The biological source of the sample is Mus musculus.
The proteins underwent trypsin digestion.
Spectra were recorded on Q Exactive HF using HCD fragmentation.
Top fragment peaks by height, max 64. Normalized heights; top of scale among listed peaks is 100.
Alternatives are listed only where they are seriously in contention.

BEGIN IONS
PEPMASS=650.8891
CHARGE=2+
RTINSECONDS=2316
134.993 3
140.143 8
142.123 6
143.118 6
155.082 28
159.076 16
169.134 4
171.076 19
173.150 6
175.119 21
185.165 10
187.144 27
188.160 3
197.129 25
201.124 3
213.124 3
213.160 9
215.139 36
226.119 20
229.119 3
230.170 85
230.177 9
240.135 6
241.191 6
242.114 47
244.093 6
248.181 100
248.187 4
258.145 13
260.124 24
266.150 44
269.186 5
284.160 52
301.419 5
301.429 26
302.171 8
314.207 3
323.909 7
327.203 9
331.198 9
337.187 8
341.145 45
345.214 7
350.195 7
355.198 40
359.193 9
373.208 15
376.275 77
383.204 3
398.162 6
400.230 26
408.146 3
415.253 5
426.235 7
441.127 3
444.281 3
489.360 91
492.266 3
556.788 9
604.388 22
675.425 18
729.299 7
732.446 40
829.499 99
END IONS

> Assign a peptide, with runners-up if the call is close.
LTSAVPGADIK[TMT6plex], high, 99%

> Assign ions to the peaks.
internal PG = 155.08, internal SA = 159.08, a2 = 187.14, b2-H2O = 197.13, internal DI-CO = 201.12, b2 = 215.14, internal PGA = 226.12, internal DI = 229.12, tag ion = 230.17, internal SAV-H2O = 240.14, internal TSA-H2O = 242.11, internal GAD = 244.09, internal SAV = 258.15, internal TSA = 260.12, b3-H2O = 284.16, b3 = 302.17, internal PGAD = 341.15, a4 = 345.21, b4-H2O = 355.20, internal TSAV = 359.19, b4 = 373.21, y1 = 376.28, y6^2+ = 415.25, y2 = 489.36, y3 = 604.39, y4 = 675.43, y5 = 732.45, y6 = 829.50

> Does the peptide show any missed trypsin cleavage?
The peptide contains none.

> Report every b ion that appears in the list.
b2, b3 and b4.

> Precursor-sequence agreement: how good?
m/z (calc) = 650.8873; error = +2.7 ppm.

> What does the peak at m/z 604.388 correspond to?
You are looking at y3 at m/z 604.388, which corresponds to the last 3 residues (DIK), charge 1+.